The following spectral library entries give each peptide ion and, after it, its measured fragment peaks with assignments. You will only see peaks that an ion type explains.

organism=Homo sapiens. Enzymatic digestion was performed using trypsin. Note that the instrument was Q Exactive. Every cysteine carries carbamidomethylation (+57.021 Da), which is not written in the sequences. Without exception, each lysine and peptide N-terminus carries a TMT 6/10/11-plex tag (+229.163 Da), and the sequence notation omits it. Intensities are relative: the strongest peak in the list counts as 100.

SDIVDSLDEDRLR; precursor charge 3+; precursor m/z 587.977
112.086 [16] = Imm-R-NH3;
158.092 [12] = y(1)-NH3;
175.118 [96] = y(1);
222.655 [29] = y(3)++;
230.169 [97] = tag ion;
288.202 [22] = y(2);
344.690 [18] = y(5)++;
432.228 [100] = b(2);
502.260 [16] = y(8)++;
545.312 [70] = b(3);
644.380 [18] = b(4);
759.406 [44] = b(5);
786.371 [20] = y(6)-NH3
Confidence: 0.99

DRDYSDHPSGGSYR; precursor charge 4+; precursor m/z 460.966
110.071 [100] = Imm-H;
112.087 [12] = Imm-R-NH3;
136.076 [69] = Imm-Y;
158.092 [21] = y(1)-NH3;
175.119 [45] = y(1);
202.082 [7] = internal SGG;
223.107 [12] = internal YS-CO;
230.170 [28] = tag ion;
251.102 [8] = internal YS;
308.665 [18] = b(3)++;
321.155 [13] = y(2)-NH3;
345.196 [10] = b(1);
433.713 [9] = b(5)++;
482.233 [7] = y(4);
491.226 [58] = b(6)++;
539.256 [34] = y(5);
599.298 [32] = b(3)-NH3;
608.277 [8] = b(8)++;
626.288 [76] = y(6);
723.339 [12] = y(7);
981.447 [6] = b(6)
Confidence: 0.99

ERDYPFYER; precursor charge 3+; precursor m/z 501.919
112.087 [12] = Imm-R-NH3;
120.081 [14] = Imm-F;
136.076 [100] = Imm-Y;
158.092 [19] = y(1)-NH3;
175.119 [70] = y(1);
230.170 [80] = tag ion;
315.674 [37] = b(3)++;
359.212 [25] = b(1);
397.205 [12] = b(4)++;
445.732 [11] = b(5)++;
467.224 [16] = y(3);
613.314 [55] = b(3)-NH3;
614.289 [25] = y(4);
711.345 [34] = y(5);
874.408 [13] = y(6)
Confidence: 0.99

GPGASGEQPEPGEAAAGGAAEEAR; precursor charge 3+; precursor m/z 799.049
155.081 [70] = internal PG;
158.092 [29] = y(1)-NH3;
175.119 [76] = y(1);
187.071 [31] = internal GE;
199.108 [36] = internal PE-CO;
201.087 [25] = internal EA;
209.092 [14] = internal PE-H2O;
227.102 [45] = internal PE;
230.170 [51] = tag ion;
246.156 [50] = y(2);
258.108 [21] = internal EQ;
284.124 [82] = internal EPG;
287.191 [23] = b(1);
355.160 [44] = internal EQP;
375.198 [24] = y(3);
441.265 [29] = b(3);
484.307 [28] = a(4);
512.303 [59] = b(4);
571.339 [15] = a(5);
575.278 [14] = y(5);
599.334 [48] = b(5);
656.354 [50] = b(6);
703.334 [22] = y(7);
757.403 [48] = a(7);
760.359 [72] = y(8);
785.397 [90] = b(7);
831.394 [61] = y(9);
885.462 [39] = a(8);
902.431 [38] = y(10);
913.455 [100] = b(8);
973.467 [42] = y(11);
1111.557 [20] = a(10);
1139.551 [28] = b(10);
1159.532 [18] = y(13);
1256.584 [59] = y(14)
Confidence: 0.99

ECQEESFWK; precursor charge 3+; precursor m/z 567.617
120.080 [100] = Imm-F;
159.091 [43] = Imm-W;
230.170 [67] = tag ion;
273.167 [11] = y(2)-NH3++;
331.217 [15] = a(1);
359.212 [40] = b(1);
376.275 [96] = y(1);
491.247 [15] = a(2);
519.242 [47] = b(2);
562.353 [77] = y(2);
619.305 [22] = a(3);
647.300 [43] = b(3);
709.421 [12] = y(3);
748.347 [20] = a(4);
776.341 [35] = b(4);
796.452 [11] = y(4);
877.390 [11] = a(5);
905.384 [21] = b(5);
974.406 [18] = b(6)-H2O
Confidence: 0.99

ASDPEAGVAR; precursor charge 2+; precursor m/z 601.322
112.087 [5] = Imm-R-NH3;
158.092 [14] = y(1)-NH3;
175.119 [46] = y(1);
199.107 [3] = internal PE-CO;
227.102 [10] = internal PE;
228.134 [4] = internal AGV;
229.129 [10] = y(2)-NH3;
230.170 [30] = tag ion;
246.155 [3] = y(2);
273.212 [8] = a(1);
298.139 [7] = internal PEA;
301.206 [9] = b(1);
355.160 [6] = internal PEAG;
360.243 [3] = a(2);
388.239 [8] = b(2);
454.228 [5] = internal PEAGV;
473.282 [24] = y(5);
503.265 [60] = b(3);
681.366 [3] = y(7)-H2O;
682.350 [5] = y(7)-NH3;
699.376 [100] = y(7);
701.364 [5] = a(5);
729.359 [13] = b(5);
800.397 [5] = b(6);
857.418 [18] = b(7)
Confidence: 0.99